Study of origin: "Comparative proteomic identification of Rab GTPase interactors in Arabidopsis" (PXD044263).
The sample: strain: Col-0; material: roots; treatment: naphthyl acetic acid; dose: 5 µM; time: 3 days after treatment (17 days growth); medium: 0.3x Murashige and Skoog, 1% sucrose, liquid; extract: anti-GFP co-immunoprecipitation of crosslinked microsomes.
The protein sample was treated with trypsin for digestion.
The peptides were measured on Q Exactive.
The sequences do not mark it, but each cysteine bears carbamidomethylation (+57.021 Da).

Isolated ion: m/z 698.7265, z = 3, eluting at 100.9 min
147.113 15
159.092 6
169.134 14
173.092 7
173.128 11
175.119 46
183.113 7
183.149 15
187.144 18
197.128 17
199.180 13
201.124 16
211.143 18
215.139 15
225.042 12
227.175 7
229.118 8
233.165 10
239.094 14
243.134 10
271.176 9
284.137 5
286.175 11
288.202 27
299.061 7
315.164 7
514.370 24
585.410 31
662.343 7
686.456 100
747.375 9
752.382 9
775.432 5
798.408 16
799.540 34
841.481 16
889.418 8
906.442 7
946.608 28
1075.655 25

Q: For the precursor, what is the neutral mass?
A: That works out to 2093.158 Da: (m/z − 1.00728) × 3.

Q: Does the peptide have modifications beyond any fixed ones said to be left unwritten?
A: No modifications to list.

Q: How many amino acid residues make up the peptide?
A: The peptide has 18 residues.

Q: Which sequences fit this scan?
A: LSNVNYNTLEFITALLLR
Confidence: 99%

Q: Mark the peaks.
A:
  175.119 y1
  288.202 y2
  514.370 y4
  585.410 y5
  686.456 y6
  799.540 y7
  946.608 y8
  1075.655 y9
  201.124 b2
  315.164 b3
  906.442 b8
  271.176 y2-NH3
  775.432 y13-NH3 2+
  183.113 b2-H2O
  173.128 a2
  173.092 int. TA
  187.144 int. TL-CO
  197.128 int. TL-H2O
  199.180 int. LL-CO
  215.139 int. TL
  227.175 int. LL
  243.134 int. LE
  286.175 int. ITA

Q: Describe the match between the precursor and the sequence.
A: +2.7 ppm, based on a calculated m/z of 698.7246.